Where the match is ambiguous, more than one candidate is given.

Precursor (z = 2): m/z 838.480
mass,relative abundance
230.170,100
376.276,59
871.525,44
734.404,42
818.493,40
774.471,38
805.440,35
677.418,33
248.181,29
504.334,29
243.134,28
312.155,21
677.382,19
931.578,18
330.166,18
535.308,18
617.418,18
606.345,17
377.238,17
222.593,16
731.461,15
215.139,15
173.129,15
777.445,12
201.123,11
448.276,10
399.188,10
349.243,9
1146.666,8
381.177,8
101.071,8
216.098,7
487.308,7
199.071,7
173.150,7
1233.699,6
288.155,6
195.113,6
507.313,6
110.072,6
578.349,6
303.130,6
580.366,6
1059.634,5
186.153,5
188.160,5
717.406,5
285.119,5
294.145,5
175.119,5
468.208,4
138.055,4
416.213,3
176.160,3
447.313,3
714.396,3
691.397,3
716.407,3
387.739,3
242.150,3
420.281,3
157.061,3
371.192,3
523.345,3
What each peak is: 376.276 (y1), 523.345 (y2), 580.366 (y3), 677.418 (y4), 774.471 (y5), 871.525 (y6), 377.238 (b1), 448.276 (b2), 535.308 (b3), 606.345 (b4), 677.382 (b5), 734.404 (b6), 805.440 (b7), 349.243 (a1), 420.281 (a2), 507.313 (a3), 578.349 (a4), 777.445 (a7), 230.170 (tag ion)
Top hit: [TMT6plex]-FASAAGAPPPGFK[TMT6plex] (0.99)
PTMs: a TMT 6/10/11-plex tag on the N-terminus and a TMT 6/10/11-plex tag on K13
Molecular formula: C74[13C]8H124N16[15N]2O19
Calculated monoisotopic mass: 1674.9499 Da
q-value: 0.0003
Neutral mass: 1674.945 Da
Order taken from the database: none

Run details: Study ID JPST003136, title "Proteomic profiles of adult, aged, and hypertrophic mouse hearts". This one is from Mus musculus. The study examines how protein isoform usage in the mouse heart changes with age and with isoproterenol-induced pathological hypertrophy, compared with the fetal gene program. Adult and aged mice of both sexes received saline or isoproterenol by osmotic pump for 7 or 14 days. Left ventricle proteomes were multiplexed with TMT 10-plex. Experimental condition: strain: C57BL/6J; material: heart left ventricle. Cleavage enzyme: trypsin. For these measurements the instrument was Q Exactive and fragmentation was done by HCD.